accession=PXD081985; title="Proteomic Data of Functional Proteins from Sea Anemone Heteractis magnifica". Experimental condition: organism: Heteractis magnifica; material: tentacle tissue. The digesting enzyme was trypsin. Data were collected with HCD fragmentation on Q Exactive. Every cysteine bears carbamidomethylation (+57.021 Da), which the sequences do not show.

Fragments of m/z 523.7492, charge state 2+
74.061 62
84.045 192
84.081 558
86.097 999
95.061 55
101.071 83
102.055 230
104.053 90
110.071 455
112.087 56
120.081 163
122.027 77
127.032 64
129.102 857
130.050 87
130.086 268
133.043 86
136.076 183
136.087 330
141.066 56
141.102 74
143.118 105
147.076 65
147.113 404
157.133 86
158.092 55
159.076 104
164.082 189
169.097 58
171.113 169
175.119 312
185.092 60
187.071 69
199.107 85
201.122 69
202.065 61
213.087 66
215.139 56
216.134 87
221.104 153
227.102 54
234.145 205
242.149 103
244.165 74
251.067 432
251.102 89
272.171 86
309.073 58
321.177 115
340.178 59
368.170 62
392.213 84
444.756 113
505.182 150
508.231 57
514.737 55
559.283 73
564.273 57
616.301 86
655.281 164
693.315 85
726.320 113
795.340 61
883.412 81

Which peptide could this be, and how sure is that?
[Delta:H(2)C(2)]-HGFSAEASSK
Probability: 0.85
Close rivals: none in contention

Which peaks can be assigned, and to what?
y1 at 147.113, y2 at 234.145, y3 at 321.177, y4 at 392.213, y9 at 883.412, b1 at 164.082, b2 at 221.104, b3 at 368.170, b6 at 655.281, b7 at 726.320, y1-H2O at 129.102, y1-NH3 at 130.086, y2-H2O at 216.134, b5-H2O at 508.231, b8-H2O at 795.340, a1 at 136.087, a3 at 340.178, parent-H2O++ at 514.737, Imm-E-H2O at 84.045, Imm-K-NH3 at 84.081, Imm-E at 102.055, Imm-H at 110.071, Imm-F at 120.081

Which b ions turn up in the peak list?
b1, b2, b3, b6 and b7.

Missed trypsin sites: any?
It has none.